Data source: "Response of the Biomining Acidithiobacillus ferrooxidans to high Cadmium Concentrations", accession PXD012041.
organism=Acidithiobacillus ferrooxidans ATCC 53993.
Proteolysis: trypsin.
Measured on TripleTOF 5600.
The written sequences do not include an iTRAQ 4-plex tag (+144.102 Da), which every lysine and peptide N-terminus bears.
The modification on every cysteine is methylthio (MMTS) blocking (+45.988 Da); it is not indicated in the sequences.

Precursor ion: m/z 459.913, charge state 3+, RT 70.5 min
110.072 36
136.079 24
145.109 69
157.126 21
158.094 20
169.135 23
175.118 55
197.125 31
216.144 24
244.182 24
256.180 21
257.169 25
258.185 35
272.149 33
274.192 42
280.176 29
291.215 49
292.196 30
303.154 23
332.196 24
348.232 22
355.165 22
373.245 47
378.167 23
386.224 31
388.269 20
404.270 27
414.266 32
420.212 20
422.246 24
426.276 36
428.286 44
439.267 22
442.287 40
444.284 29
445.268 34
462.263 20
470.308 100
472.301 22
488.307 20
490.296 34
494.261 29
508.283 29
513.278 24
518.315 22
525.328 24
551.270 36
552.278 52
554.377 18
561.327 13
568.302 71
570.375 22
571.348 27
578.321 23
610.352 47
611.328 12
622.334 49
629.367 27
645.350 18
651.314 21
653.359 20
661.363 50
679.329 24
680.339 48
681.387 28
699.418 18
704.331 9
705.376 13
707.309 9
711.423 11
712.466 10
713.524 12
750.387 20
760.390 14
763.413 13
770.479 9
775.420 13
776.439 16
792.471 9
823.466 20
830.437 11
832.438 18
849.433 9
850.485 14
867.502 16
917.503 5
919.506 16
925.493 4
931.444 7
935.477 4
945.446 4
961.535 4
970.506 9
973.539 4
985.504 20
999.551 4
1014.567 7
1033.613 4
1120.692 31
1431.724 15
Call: WYGQAGTPVVR (high, 99%)
Modifications: only the fixed ones
Elemental formula: C61[13C]3H96N17[15N]O16
Calculated monoisotopic mass: 1376.7323 Da
Intensity explained: 18%
Backbone bonds with an ion: 7 of 10
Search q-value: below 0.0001
Source protein: Aminopeptidase N (DN052_00110, A0A2W1K3T0)
Location: 445-455
Protein's organism: Acidithiobacillus ferrooxidans
Residues the ladder does not order: W1-Y2, A5-G6, P8-V9
Peaks accounted for:
  136.079 imm Y
  145.109 intact tag
  158.094 y1-NH3
  175.118 y1
  274.192 y2
  470.308 y4
  494.261 b2
  551.270 b3
  571.348 y5
  679.329 b4
  699.418 y7